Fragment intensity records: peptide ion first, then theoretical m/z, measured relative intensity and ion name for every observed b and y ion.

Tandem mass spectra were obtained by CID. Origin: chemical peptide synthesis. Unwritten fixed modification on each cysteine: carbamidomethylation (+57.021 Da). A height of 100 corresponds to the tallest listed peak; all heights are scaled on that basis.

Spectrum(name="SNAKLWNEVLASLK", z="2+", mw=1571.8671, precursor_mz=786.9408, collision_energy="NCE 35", peaks={260.197: (2.0, "y2"), 347.229: (15.0, "y3"), 401.214: (39.0, "b4"), 418.266: (17.0, "y4"), 437.256: (2.0, "y8²⁺"), 514.298: (36.0, "b5"), 531.350: (17.0, "y5"), 630.419: (17.0, "y6"), 650.885: (5.0, "y11²⁺"), 657.346: (3.0, "b12²⁺"), 686.403: (3.0, "y12²⁺"), 700.378: (26.0, "b6"), 713.888: (4.0, "b13²⁺"), 743.425: (10.0, "y13²⁺"), 759.461: (20.0, "y7"), 814.421: (4.0, "b7"), 873.504: (43.0, "y8"), 943.463: (5.0, "b8"), 1042.532: (11.0, "b9"), 1059.583: (100.0, "y9"), 1155.616: (13.0, "b10"), 1172.667: (70.0, "y10"), 1226.653: (17.0, "b11"), 1313.685: (5.0, "b12"), 1426.769: (4.0, "b13")})

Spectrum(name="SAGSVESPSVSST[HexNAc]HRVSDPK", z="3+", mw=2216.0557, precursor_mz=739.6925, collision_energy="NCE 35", peaks={244.166: (13.0, "y2"), 303.130: (1.0, "b4"), 402.198: (2.0, "b5"), 531.241: (1.0, "b6"), 571.794: (1.0, "y8²⁺"), 618.273: (2.0, "b7"), 701.394: (4.0, "y6"), 708.360: (5.0, "y11²⁺"), 800.402: (11.0, "y13²⁺"), 802.358: (2.0, "b9"), 836.892: (1.0, "b15²⁺"), 843.918: (20.0, "y14²⁺"), 886.427: (14.0, "b16²⁺"), 908.440: (57.0, "y15²⁺"), 929.943: (1.0, "b17²⁺"), 957.974: (21.0, "y16²⁺"), 987.456: (100.0, "b18²⁺"), 988.458: (23.0, "b11"), 1001.490: (4.0, "y17²⁺"), 1030.000: (20.0, "y18²⁺")})

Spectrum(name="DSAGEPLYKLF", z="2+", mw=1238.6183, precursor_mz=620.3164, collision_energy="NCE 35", peaks={203.066: (2.0, "b2"), 274.103: (4.0, "b3"), 331.125: (4.0, "b4"), 407.265: (10.0, "y3"), 455.258: (2.0, "y7²⁺"), 460.167: (40.0, "b5"), 481.235: (2.0, "b9²⁺"), 519.287: (21.0, "y9²⁺"), 537.777: (3.0, "b10²⁺"), 557.220: (3.0, "b6"), 562.803: (4.0, "y10²⁺"), 570.329: (10.0, "y4"), 670.304: (4.0, "b7"), 683.413: (1.0, "y5"), 780.465: (100.0, "y6"), 833.368: (7.0, "b8"), 909.508: (11.0, "y7"), 961.463: (1.0, "b9"), 966.529: (25.0, "y8"), 1037.567: (10.0, "y9")})

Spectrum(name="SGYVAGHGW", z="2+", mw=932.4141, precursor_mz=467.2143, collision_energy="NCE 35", peaks={145.061: (2.0, "b2"), 205.097: (13.0, "y1"), 262.119: (4.0, "y2"), 264.122: (2.0, "y5²⁺"), 308.124: (56.0, "b3"), 313.656: (1.0, "y6²⁺"), 336.659: (1.0, "b7²⁺"), 365.169: (2.0, "b8²⁺"), 395.188: (42.0, "y7²⁺"), 399.178: (5.0, "y3"), 407.193: (40.0, "b4"), 423.698: (4.0, "y8²⁺"), 456.199: (61.0, "y4"), 478.230: (19.0, "b5"), 527.236: (100.0, "y5"), 535.251: (2.0, "b6"), 626.305: (75.0, "y6"), 672.310: (5.0, "b7"), 729.331: (8.0, "b8"), 789.368: (9.0, "y7"), 846.389: (1.0, "y8")})

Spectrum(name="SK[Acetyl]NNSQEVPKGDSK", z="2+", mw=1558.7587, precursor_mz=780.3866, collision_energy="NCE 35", peaks={234.145: (6.0, "y2"), 258.145: (5.0, "b2"), 349.172: (1.0, "y3"), 372.188: (2.0, "b3"), 406.193: (6.0, "y4"), 486.231: (4.0, "b4"), 534.288: (3.0, "y5"), 537.775: (2.0, "y10²⁺"), 573.263: (3.0, "b5"), 594.796: (2.0, "y11²⁺"), 631.341: (100.0, "y6"), 651.818: (7.0, "y12²⁺"), 663.818: (2.0, "b12²⁺"), 701.321: (4.0, "b6"), 707.334: (3.0, "b13²⁺"), 730.409: (18.0, "y7"), 736.871: (2.0, "y13²⁺"), 830.364: (5.0, "b7"), 859.452: (9.0, "y8"), 929.432: (17.0, "b8"), 987.511: (4.0, "y9"), 1074.543: (9.0, "y10"), 1188.585: (5.0, "y11"), 1211.601: (1.0, "b11"), 1302.628: (5.0, "y12"), 1326.628: (21.0, "b12")})

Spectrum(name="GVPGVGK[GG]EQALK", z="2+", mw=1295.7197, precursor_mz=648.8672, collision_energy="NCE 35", peaks={410.240: (1.0, "b5"), 570.822: (100.0, "y10²⁺"), 887.495: (4.0, "y7"), 1140.637: (1.0, "y10")})